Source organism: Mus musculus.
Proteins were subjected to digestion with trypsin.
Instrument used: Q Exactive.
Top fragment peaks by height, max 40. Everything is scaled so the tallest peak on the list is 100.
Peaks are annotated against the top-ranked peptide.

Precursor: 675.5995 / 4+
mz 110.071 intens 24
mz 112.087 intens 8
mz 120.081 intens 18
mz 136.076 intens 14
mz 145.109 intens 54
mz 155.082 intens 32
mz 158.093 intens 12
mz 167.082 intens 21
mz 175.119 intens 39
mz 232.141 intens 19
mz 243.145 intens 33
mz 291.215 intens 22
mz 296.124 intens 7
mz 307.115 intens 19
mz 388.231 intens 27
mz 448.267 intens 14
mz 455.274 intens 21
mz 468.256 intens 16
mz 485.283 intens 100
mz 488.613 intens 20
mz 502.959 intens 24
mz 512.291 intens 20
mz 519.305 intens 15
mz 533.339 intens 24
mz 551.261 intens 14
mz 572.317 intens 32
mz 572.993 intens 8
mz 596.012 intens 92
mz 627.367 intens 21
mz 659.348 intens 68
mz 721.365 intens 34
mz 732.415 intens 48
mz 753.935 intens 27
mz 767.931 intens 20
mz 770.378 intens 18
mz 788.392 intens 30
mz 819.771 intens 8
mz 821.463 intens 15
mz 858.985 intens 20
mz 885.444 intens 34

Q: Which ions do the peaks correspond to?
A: y1 (175.12), y2 (232.14), y4 (388.23), y5 (485.28), y5 2+ (243.15), y6 (572.32), y7 (659.35), y8 (788.39), y9 (885.44), b3 (448.27), b4 (519.31), b6 (721.37), b11 2+ (732.42), b11 3+ (488.61), b12 2+ (767.93), b12 3+ (512.29), y1-NH3 (158.09), y5-NH3 (468.26), y8-H2O (770.38), b14-H3PO4 2+ (858.99), internal PG (155.08), imm. R-NH3 (112.09), imm. F (120.08), tag ion (145.11)

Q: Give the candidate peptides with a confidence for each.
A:
1. (itraq4)-FGVASDK(itraq4)RVTNAIS(ph)PESSPGVGR, 0.99